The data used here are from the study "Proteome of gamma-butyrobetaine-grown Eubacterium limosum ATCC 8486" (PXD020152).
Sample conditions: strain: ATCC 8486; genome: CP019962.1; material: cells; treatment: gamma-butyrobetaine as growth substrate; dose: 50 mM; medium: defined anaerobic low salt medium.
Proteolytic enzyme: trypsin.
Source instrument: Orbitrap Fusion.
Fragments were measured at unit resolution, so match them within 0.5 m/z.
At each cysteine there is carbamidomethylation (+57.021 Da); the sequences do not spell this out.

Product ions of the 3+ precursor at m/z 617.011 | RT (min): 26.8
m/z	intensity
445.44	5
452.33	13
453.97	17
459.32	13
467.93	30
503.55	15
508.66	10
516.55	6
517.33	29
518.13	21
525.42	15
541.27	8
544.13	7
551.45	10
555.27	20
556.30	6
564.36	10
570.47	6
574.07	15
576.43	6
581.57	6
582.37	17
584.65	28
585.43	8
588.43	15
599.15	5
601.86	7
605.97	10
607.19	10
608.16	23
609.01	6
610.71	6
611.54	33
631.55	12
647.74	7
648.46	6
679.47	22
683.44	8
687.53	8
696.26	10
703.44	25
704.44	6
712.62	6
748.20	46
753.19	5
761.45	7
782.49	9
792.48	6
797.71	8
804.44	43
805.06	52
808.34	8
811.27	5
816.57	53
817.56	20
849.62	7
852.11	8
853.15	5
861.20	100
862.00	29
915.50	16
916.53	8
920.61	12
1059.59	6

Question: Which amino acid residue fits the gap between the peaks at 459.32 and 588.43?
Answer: Difference 129.11, in line with glutamate (E) (residue mass 129.04).

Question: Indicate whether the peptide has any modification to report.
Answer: No modification to report.

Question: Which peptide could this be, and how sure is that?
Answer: KLLAENQHVLDELQAK (firm)

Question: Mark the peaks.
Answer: {"y4": 459.32, "y5": 588.43, "y6": 703.44, "y8": 915.50, "y12^2+": 712.62, "y13^2+": 748.20, "y14^2+": 804.44, "y15^2+": 861.20, "b5": 555.27, "b8^2+": 467.93, "b9^2+": 517.33, "b10^2+": 574.07, "b11^2+": 631.55, "b12^2+": 696.26, "y7 or b14^2+": 816.57, "b15^2+ or y15-18^2+": 852.11, "b5 iso1": 556.30, "y6 iso1": 704.44}